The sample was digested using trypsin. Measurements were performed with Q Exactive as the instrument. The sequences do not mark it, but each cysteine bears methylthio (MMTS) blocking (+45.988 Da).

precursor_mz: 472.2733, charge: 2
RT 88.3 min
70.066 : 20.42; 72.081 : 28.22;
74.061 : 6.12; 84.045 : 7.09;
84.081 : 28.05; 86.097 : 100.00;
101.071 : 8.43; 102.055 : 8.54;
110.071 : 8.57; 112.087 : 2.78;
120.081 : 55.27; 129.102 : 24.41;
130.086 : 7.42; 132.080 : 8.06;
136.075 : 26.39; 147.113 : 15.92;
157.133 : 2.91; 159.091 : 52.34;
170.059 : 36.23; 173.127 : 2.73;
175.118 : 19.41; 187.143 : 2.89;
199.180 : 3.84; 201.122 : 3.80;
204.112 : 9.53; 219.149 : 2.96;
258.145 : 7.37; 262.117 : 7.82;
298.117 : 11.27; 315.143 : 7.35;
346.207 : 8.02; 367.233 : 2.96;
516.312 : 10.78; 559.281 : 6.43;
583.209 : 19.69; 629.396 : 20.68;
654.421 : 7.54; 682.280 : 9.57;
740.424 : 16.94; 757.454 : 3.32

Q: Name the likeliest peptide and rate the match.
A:
1. WQLGIAQK [99%]

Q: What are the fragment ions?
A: 84.045 [imm. Q-NH3], 84.081 [imm. K-NH3], 86.097 [imm. L/I], 101.071 [imm. Q], 129.102 [y1-H2O], 130.086 [y1-NH3], 147.113 [y1], 159.091 [imm. W], 258.145 [y2-NH3], 298.117 [b2-NH3], 315.143 [b2], 346.207 [y3], 516.312 [y5], 629.396 [y6], 740.424 [y7-NH3], 757.454 [y7]

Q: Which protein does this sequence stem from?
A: Efficient mitochondria targeting-associated protein 19 (EMA19, Q12155), residues 35 to 42.